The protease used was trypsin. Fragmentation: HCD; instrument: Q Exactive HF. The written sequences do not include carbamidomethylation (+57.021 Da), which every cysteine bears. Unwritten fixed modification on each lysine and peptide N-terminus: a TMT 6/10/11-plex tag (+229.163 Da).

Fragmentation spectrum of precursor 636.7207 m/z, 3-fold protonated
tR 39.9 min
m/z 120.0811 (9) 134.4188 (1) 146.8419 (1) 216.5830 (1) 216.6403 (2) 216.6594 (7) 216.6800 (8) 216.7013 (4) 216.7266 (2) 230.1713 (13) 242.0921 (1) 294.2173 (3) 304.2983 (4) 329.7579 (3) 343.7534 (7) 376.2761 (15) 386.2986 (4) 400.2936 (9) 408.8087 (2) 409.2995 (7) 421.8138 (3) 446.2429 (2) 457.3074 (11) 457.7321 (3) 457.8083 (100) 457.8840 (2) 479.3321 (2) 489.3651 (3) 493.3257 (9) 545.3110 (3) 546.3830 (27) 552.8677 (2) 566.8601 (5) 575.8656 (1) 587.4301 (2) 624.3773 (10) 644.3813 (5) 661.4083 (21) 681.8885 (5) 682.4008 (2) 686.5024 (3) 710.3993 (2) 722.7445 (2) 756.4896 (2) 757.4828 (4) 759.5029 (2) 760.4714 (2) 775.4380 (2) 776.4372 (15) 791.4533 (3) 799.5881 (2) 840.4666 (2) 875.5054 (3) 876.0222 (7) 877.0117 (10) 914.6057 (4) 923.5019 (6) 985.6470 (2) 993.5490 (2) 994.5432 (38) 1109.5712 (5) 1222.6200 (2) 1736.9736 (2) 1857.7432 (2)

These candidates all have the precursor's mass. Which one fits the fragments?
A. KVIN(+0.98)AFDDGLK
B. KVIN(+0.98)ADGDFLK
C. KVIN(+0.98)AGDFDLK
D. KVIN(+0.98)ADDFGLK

KVIN(+0.98)AFDDGLK (A). Ion types: b and y; matched: 22 for A, 16 for B, 16 for C and 18 for D.

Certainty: 0.99
Peaks accounted for: 120.08 = F immonium; 230.17 = whole tag; 294.22 = b1++; 343.75 = b2++; 376.28 = y1; 400.29 = b3++; 457.81 = b4++; 489.37 = y2; 493.33 = b5++; 546.38 = y3; 566.86 = b6++; 587.43 = b1; 624.38 = b7++; 644.38 = y4-NH3; 661.41 = y4; 681.89 = b8++; 686.50 = b2; 710.40 = b9++; 776.44 = y5; 799.59 = b3; 914.61 = b4; 923.50 = y6; 985.65 = b5; 994.54 = y7; 1109.57 = y8